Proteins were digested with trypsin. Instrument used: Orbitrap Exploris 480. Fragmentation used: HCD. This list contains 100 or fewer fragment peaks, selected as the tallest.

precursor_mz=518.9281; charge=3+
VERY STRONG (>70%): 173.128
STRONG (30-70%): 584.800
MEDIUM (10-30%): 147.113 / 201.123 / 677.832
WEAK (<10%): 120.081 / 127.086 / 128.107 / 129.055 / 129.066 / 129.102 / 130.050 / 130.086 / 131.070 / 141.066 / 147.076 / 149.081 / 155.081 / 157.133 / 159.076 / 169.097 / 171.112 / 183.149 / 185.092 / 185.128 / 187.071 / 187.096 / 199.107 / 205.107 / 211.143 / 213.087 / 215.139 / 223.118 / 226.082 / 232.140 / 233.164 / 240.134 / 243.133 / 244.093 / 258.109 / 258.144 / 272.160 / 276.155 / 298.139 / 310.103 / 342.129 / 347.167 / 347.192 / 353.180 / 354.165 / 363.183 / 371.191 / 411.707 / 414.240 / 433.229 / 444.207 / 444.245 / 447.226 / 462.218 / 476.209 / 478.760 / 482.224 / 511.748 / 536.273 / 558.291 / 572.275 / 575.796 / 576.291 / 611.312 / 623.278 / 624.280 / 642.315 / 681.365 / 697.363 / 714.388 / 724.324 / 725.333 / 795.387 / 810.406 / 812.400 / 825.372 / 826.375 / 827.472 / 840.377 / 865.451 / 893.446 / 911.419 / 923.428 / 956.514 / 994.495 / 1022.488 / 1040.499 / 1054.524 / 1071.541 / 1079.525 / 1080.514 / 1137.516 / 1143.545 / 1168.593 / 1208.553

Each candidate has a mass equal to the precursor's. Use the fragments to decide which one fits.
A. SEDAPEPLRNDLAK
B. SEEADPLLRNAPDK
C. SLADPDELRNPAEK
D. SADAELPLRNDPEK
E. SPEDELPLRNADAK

C: SLADPDELRNPAEK.

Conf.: 99%
Peak labels: y1 at 147.113, y2 at 276.155, y3 at 347.192, y4 at 444.245, y5 at 558.291, y6 at 714.388, y7 at 827.472, y7++ at 414.240, y8 at 956.514, y8++ at 478.760, y9 at 1071.541, y9++ at 536.273, y10 at 1168.593, y10++ at 584.800, y11++ at 642.315, y12++ at 677.832, b2 at 201.123, b3 at 272.160, y1-H2O at 129.102, y1-NH3 at 130.086, y2-H2O at 258.144, y6-NH3 at 697.363, y9-NH3 at 1054.524, y10-H2O++ at 575.796, y10-NH3++ at 576.291, a2 at 173.128, LA-CO internal at 157.133, AD-CO internal at 159.076, PA internal at 169.097, DP-CO internal at 185.092, LA internal at 185.128, AD internal at 187.071, DP internal at 213.087, EL-CO internal at 215.139, EL internal at 243.133, PAE internal at 298.139, PDE internal at 342.129, PDELR internal at 611.312